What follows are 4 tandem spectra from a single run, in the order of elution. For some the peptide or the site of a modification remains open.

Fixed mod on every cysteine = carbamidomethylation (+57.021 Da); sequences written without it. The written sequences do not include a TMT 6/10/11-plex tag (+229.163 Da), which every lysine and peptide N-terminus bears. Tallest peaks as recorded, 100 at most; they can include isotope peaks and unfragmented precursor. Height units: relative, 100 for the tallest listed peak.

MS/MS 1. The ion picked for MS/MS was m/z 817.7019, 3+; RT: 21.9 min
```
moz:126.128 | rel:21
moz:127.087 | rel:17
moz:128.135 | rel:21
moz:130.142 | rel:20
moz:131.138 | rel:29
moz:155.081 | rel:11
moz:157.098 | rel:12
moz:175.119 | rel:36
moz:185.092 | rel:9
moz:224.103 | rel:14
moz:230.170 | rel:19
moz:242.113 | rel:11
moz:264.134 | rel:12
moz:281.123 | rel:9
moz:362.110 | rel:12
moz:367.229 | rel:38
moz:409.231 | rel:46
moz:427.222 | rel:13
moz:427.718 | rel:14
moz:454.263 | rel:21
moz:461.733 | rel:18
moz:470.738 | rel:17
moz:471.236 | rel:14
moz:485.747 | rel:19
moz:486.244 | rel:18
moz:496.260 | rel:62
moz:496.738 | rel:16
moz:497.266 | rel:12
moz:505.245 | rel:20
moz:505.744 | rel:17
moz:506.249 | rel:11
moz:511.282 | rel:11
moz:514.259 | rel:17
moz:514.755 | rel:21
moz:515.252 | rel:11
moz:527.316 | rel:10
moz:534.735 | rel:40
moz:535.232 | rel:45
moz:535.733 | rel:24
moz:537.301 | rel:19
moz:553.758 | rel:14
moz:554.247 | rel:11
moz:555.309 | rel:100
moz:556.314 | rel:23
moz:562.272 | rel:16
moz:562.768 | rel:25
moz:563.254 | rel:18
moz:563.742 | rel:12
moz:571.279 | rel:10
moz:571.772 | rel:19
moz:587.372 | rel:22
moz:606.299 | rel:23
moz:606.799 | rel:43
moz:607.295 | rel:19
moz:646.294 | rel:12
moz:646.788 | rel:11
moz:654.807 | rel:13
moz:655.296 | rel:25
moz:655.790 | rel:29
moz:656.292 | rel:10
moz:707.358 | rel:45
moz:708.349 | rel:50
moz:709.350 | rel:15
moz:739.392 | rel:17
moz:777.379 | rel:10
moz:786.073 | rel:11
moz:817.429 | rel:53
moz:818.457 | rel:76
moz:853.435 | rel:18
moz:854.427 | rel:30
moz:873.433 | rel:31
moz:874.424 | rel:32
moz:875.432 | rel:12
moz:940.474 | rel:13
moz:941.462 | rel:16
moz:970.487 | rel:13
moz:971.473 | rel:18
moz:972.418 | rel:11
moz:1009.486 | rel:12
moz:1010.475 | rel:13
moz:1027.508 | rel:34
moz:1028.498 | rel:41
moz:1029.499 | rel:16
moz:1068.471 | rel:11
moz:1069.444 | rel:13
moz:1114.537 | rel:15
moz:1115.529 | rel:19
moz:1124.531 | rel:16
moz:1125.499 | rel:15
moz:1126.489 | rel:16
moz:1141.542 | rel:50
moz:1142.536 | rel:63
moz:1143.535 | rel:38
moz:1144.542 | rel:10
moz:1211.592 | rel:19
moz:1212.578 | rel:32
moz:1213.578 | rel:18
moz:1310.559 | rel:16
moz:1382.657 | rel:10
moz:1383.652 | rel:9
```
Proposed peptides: unassigned

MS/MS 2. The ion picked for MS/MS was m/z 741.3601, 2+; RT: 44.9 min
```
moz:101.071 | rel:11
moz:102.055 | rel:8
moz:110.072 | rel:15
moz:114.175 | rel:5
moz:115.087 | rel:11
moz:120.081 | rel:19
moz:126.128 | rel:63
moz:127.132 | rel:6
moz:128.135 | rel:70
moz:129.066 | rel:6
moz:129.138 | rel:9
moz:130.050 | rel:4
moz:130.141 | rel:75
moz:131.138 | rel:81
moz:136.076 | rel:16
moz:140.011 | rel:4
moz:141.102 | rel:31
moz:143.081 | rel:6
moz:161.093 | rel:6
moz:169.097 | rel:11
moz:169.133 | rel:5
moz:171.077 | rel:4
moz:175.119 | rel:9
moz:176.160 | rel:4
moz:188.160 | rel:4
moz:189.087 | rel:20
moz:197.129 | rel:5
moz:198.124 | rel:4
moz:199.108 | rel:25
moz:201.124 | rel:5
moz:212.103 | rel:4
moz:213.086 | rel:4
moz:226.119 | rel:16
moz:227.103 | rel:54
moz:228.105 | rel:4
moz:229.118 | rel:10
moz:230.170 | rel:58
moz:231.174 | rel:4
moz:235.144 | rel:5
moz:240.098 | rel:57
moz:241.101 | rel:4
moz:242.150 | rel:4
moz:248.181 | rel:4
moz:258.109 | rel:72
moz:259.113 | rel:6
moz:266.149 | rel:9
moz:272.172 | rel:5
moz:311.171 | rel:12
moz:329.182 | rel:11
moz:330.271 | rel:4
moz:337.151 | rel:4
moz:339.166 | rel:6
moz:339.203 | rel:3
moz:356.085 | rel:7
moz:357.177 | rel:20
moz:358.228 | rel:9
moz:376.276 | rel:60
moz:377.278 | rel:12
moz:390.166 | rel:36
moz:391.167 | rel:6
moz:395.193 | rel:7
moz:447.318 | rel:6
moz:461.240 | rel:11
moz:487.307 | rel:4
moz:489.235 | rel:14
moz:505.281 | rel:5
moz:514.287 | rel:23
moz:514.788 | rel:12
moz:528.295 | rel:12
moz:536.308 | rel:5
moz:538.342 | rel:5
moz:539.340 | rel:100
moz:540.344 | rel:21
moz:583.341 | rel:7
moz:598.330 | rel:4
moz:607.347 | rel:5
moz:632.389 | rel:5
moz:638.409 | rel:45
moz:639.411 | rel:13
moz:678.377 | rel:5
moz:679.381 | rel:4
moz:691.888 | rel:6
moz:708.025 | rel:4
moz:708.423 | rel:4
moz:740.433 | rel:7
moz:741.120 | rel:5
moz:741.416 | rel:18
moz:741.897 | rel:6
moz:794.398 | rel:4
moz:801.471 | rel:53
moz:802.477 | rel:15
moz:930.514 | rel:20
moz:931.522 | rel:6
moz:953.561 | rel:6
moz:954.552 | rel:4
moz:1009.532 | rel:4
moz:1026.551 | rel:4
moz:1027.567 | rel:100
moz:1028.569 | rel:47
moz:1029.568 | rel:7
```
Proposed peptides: no peptide assigned

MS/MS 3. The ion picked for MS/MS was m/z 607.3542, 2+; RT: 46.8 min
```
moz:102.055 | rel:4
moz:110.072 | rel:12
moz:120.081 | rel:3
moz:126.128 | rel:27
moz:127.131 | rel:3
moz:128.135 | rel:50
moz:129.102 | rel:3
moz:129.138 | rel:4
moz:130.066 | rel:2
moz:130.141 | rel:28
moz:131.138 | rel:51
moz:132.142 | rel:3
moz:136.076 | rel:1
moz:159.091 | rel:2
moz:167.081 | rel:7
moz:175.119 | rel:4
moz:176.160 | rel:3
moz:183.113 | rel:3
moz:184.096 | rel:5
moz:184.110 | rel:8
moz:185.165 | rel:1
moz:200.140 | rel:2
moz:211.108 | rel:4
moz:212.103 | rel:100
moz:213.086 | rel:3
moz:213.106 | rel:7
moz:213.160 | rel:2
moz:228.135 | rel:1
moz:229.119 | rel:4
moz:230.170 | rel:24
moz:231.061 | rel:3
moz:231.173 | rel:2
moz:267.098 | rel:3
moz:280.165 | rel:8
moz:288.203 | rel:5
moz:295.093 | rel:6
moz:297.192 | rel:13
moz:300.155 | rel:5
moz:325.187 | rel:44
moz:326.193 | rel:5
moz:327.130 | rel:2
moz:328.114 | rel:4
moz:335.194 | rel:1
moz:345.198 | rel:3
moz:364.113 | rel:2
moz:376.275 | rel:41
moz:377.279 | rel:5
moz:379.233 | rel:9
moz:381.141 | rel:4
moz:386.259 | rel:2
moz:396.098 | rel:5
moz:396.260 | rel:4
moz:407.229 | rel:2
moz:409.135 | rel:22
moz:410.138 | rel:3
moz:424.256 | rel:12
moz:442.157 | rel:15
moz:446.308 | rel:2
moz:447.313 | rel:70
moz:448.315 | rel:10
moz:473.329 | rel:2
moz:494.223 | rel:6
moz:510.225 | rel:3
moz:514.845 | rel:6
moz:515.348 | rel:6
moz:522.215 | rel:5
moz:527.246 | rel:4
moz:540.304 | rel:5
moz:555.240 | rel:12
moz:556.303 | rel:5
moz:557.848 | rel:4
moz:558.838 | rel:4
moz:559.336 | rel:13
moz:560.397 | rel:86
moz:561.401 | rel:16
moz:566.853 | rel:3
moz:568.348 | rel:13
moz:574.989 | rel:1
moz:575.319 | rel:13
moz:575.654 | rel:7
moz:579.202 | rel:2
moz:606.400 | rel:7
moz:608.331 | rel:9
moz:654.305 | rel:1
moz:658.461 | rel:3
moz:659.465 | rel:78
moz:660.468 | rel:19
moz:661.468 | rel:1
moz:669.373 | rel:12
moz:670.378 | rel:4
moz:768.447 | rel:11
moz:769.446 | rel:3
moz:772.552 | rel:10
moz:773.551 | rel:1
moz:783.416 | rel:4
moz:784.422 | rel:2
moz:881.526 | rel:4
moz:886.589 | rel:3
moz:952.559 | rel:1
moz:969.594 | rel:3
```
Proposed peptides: not identified

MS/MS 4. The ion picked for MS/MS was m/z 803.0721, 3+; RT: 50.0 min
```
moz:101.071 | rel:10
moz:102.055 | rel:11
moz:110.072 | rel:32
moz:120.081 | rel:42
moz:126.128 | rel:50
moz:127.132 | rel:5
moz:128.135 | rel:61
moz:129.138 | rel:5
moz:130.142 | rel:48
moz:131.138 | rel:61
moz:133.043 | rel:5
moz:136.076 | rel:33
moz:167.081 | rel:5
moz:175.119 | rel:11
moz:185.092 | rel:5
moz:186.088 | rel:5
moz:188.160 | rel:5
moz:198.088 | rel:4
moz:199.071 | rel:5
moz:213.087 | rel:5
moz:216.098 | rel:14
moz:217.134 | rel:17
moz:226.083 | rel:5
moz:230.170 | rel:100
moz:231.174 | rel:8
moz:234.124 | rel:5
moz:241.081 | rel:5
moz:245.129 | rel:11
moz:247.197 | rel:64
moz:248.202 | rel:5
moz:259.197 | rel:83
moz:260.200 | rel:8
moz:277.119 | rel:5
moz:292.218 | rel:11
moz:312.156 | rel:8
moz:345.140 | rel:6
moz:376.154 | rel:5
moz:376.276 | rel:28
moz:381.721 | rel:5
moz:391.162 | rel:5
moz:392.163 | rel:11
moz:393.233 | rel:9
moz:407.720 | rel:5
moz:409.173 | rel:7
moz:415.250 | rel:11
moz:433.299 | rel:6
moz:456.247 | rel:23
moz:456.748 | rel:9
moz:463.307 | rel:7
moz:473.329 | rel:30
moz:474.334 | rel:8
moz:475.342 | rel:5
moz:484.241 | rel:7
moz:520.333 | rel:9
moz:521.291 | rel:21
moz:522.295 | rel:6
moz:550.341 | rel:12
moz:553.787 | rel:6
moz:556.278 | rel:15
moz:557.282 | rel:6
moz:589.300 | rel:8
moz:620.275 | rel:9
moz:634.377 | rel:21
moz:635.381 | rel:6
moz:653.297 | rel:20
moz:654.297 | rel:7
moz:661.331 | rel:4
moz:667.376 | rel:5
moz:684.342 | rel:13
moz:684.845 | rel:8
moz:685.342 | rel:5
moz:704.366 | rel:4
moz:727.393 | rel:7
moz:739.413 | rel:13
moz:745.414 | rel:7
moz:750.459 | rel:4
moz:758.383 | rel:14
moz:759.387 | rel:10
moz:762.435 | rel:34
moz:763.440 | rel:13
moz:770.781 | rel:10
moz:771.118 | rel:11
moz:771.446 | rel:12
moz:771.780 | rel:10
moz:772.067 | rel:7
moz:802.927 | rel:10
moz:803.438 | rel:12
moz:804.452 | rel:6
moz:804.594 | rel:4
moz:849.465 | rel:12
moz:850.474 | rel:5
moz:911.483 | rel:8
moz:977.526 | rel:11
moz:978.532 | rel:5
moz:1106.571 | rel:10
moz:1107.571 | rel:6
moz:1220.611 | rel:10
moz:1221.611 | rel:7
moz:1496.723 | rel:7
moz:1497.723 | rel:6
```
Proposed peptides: unassigned

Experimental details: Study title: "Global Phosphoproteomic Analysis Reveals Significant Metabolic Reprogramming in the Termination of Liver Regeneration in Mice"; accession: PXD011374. Sample from Mus musculus. The study maps protein phosphorylation in mouse liver at day 5 after partial hepatectomy, the termination phase of liver regeneration. It compares this with control liver. Samples were TMT-labelled and pooled, fractionated by high-pH reverse-phase chromatography, and phosphopeptides were enriched before LC-MS/MS. Conditions of this sample: material: liver; extract: phosphopeptides (IMAC enrichment). The proteins were cleaved with trypsin. Fragmentation by HCD; spectra measured on Q Exactive Plus.